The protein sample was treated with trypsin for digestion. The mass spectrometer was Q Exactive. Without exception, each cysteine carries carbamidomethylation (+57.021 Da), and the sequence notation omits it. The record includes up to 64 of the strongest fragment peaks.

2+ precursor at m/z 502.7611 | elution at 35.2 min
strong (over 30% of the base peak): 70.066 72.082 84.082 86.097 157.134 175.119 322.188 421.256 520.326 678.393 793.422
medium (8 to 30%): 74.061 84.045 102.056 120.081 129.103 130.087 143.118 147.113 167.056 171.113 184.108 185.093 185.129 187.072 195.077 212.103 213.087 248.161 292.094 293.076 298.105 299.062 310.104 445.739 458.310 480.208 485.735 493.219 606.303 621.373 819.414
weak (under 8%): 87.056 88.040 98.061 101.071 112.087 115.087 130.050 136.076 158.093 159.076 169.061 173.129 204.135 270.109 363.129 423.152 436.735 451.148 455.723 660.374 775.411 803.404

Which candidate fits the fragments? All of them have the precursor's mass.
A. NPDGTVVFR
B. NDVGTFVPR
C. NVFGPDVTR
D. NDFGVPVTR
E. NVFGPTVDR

NPDGTVVFR, candidate A. The counts of b and y ions that match are 9 for A, 2 for B, 2 for C, 2 for D and 2 for E.

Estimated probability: 0.99
Marked peaks: imm. P = 70.066, y(6) = 678.393, y(1) = 175.119, y(3) = 421.256, imm. V = 72.082, y(2) = 322.188, y(7) = 793.422, y(4) = 520.326, y(8)(2+) = 445.739, b(2)-NH3 = 195.077, b(2) = 212.103, int. PD = 213.087, int. PD-CO = 185.093, y(5) = 621.373, a(2) = 184.108, b(3)-NH3 = 310.104, imm. F = 120.081, imm. T = 74.061, a(1) = 87.056, y(1)-NH3 = 158.093, y(8)-H2O(2+) = 436.735, int. PDG = 270.109, imm. R-NH3 = 112.087, y(7)-H2O = 775.411, int. GT = 159.076, imm. D = 88.040